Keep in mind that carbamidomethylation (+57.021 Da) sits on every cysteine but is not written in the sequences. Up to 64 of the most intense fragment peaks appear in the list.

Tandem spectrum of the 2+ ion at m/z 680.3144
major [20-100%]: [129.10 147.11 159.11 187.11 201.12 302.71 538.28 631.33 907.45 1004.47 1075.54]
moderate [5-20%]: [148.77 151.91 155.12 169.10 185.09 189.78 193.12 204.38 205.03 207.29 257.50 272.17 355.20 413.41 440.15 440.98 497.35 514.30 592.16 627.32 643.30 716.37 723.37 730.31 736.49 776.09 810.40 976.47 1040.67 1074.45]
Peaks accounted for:
147.11,y1
723.37,y6
810.40,y7
907.45,y8
1074.45,y9
187.11,b2
129.10,y1-H2O
976.47,y9-H3PO4
1075.54,y10-H3PO4
538.28,y10-H3PO4(2+)
169.10,b2-H2O
355.20,b4-H3PO4
159.11,a2
631.33,p-H3PO4(2+)
185.09,internal PS
Possible sequences:
  SVVS[+79.9663]PSSFENVK: 99%
Mods: phosphorylation on S4
Calculated monoisotopic mass: 1358.6119 Da
Precursor mass error: +1.7 ppm
Matched intensity: 53%
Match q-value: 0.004
Organism: Homo sapiens
Observed mass: 1358.614 Da
Termini: one end was not made by the enzyme
Order not shown by the fragments: S1-V2, S7-V11

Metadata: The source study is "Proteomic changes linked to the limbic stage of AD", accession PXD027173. This one is from Homo sapiens. The sample: material: brain tissue, perirhinal cortex; clinical group: Alzheimer's disease (Braak stage III-IV); extract: Fe(III)-IMAC phosphopeptide enrichment. Digestion protease: trypsin. Peptides were fragmented with HCD and the spectra were recorded on Q Exactive HF.